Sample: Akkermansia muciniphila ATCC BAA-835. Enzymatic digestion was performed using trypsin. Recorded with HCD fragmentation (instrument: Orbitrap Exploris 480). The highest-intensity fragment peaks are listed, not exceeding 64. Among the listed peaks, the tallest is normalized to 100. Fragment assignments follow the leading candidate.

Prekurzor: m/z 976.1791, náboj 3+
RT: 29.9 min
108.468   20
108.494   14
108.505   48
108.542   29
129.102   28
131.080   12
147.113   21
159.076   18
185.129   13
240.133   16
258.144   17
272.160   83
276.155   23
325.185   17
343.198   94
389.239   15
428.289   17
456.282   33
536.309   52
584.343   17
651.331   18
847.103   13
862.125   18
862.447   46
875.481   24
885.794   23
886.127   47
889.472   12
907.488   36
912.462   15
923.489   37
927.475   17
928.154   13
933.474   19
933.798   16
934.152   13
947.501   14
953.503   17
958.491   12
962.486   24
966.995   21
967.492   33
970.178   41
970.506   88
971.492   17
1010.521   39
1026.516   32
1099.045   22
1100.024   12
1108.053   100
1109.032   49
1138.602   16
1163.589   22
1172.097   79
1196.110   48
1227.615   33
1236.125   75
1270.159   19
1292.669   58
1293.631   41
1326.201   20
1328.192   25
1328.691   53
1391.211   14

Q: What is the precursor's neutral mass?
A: 2925.515 Da, from (m/z − 1.00728) × 3.

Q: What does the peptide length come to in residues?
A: 25 residues.

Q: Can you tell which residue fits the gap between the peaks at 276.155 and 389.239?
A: Gap of 113.084 observed, consistent with residue mass 113.084 for leucine or isoleucine (L/I).

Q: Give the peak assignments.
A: 147.113 is y1 +K, 276.155 is y2 +E, 389.239 is y3 +L, 536.309 is y4 +F, 651.331 is y5 +D, 907.488 is y7 +QK, 962.486 is y16 2+, 1026.516 is y17 2+ +Q, 1108.053 is y18 2+ +Y, 1172.097 is y19 2+ +K, 1236.125 is y20 2+ +Q, 1292.669 is y21 2+ +L, 1328.192 is y22 2+ +A, 885.794 is y22 3+, 923.489 is y23 3+ +L, 159.076 is b2 +SA, 272.160 is b3 +L, 343.198 is b4 +A, 456.282 is b5 +L, 584.343 is b6 +Q, 1010.521 is b18 2+, 1138.602 is b20 2+ +QK, 1196.110 is b21 2+ +D, 129.102 is y1-H2O, 258.144 is y2-H2O, 889.472 is y7-H2O, 1099.045 is y18-H2O 2+, 1163.589 is y19-NH3 2+, 1227.615 is y20-NH3 2+, 325.185 is b4-H2O, 131.080 is a2, 428.289 is a5, 970.178 is precursor-H2O 3+, 970.506 is precursor-NH3 3+, 185.129 is internal-AL, 886.127 is y22 3+ iso1, 1328.691 is y22 2+ iso1

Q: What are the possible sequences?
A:
1. SALALQKYQTALTRTEEDQKDFLEK: 99%